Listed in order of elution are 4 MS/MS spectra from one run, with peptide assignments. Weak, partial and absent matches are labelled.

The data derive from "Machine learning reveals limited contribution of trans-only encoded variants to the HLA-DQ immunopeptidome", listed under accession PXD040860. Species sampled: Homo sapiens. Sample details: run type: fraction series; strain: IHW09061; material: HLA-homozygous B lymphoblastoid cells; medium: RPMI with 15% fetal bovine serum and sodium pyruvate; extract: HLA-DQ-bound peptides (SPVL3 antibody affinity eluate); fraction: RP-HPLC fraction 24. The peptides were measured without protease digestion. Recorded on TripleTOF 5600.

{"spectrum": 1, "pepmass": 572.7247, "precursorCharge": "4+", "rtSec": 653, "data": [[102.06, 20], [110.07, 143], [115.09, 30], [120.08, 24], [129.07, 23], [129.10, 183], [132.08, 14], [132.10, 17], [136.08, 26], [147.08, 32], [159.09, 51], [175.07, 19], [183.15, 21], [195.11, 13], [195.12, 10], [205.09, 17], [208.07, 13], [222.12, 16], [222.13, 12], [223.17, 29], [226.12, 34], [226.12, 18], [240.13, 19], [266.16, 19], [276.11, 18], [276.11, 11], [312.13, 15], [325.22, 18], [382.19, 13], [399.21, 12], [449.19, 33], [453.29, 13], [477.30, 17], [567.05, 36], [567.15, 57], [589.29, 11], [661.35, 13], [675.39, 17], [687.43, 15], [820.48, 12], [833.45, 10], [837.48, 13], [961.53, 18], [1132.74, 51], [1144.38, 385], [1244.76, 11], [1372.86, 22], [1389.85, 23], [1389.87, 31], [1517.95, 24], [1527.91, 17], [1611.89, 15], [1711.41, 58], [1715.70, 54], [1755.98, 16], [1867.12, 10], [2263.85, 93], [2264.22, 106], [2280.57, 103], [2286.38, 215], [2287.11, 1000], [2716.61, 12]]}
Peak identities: -
Potential peptides: unknown

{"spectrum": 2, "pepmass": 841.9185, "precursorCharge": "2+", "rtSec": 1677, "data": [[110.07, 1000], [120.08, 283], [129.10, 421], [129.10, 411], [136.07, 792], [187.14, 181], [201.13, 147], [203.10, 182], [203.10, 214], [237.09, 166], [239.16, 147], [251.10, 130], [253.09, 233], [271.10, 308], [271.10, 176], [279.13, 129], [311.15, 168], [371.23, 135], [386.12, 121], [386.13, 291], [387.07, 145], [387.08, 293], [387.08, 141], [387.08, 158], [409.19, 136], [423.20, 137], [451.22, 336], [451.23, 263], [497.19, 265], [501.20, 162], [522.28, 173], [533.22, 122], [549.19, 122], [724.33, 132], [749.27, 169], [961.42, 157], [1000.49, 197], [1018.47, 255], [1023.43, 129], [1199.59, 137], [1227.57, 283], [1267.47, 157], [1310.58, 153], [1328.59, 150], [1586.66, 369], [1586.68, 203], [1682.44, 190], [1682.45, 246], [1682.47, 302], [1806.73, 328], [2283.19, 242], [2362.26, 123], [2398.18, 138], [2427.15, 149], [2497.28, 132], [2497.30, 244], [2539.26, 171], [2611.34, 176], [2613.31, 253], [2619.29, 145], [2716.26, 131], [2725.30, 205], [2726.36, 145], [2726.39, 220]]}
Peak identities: -
Potential peptides: no reliable match

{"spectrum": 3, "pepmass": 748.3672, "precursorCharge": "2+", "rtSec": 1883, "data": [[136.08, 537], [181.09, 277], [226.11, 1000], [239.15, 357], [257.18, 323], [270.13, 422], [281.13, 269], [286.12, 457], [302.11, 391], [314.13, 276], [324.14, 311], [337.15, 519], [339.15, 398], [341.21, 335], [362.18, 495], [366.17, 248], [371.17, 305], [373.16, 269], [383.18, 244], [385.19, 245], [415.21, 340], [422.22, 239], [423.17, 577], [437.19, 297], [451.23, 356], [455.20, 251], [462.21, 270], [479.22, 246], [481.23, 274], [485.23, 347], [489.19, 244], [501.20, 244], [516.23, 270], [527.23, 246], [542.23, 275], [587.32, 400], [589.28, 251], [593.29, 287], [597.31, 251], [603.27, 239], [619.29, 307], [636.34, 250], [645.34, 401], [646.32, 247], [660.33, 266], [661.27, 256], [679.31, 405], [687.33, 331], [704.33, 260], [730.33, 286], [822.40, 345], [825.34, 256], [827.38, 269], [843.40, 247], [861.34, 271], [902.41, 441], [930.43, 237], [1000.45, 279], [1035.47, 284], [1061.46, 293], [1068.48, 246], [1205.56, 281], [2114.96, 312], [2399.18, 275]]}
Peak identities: -
Potential peptides: unidentified

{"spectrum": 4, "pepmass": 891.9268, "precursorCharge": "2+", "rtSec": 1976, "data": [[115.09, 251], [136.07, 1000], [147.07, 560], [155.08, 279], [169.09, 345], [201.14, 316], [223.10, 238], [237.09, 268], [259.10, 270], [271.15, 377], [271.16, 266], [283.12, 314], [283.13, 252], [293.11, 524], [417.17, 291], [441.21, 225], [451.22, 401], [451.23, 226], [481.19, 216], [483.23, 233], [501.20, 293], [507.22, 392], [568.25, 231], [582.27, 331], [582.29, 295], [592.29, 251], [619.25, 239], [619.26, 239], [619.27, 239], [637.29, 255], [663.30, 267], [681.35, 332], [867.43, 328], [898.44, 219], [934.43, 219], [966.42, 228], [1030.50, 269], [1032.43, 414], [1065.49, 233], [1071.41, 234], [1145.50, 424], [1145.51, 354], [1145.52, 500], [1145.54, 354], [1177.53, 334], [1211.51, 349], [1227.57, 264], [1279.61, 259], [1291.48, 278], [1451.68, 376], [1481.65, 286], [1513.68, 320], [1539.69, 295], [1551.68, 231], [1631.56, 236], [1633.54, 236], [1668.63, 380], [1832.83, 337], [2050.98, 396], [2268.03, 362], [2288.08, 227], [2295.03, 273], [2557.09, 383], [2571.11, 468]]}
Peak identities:
y1: 147.07
b6: 582.29
b7: 681.35
b8: 867.43
b9: 1030.50
b10: 1145.52
y2-17: 293.11
y4-18: 507.22
immonium Y: 136.07
Potential peptides: {"LPGQGEVWYDIQSYQ": 0.90}
Molecular formula: C82H115N19O26 | Theoretical neutral mass: 1781.8261 Da | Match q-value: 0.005